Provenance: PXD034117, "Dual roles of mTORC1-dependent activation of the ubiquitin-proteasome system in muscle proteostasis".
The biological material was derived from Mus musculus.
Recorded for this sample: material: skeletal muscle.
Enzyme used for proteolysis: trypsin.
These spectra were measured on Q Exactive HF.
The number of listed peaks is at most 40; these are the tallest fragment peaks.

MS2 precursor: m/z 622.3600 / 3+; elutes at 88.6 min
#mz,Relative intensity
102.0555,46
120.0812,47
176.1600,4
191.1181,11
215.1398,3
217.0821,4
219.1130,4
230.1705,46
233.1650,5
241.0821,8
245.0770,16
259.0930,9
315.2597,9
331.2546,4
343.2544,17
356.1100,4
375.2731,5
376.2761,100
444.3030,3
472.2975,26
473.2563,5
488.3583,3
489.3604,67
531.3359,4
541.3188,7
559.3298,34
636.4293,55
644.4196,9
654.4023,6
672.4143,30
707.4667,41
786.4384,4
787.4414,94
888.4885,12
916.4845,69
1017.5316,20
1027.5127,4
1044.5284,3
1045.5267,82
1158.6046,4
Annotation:
* 376.2761 = y1
* 489.3604 = y2
* 636.4293 = y3
* 707.4667 = y4
* 343.2544 = b1
* 472.2975 = b2
* 559.3298 = b3
* 672.4143 = b4
* 787.4414 = b5
* 916.4845 = b6
* 1045.5267 = b7
* 1158.6046 = b8
* 541.3188 = b3-H2O
* 654.4023 = b4-H2O
* 1027.5127 = b7-H2O
* 315.2597 = a1
* 444.3030 = a2
* 531.3359 = a3
* 644.4196 = a4
* 888.4885 = a6
* 1017.5316 = a7
* 191.1181 = AF-CO internal
* 217.0821 = ES internal
* 219.1130 = AF internal
* 241.0821 = EE-H2O internal
* 245.0770 = N[+0.9840]E internal
* 259.0930 = EE internal
* 102.0555 = immonium E
* 120.0812 = immonium F
* 230.1705 = intact tag
Possible sequences: {"[+229.1629]-IESLN[+0.9840]EEIAFLK[+229.1629]": 0.99}
Modifications: a TMT 6/10/11-plex tag on the N-terminus, deamidation on N5 and a TMT 6/10/11-plex tag on K12
Calculated mass: 1864.0599 Da
Mass error: -0.9 ppm
Intensity explained: 96%
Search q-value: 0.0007
Protein: Desmin (Des, P31001)
Protein positions: 228-239
Species: Mus musculus
Observed mass: 1864.058 Da
Stretches of unproven order: none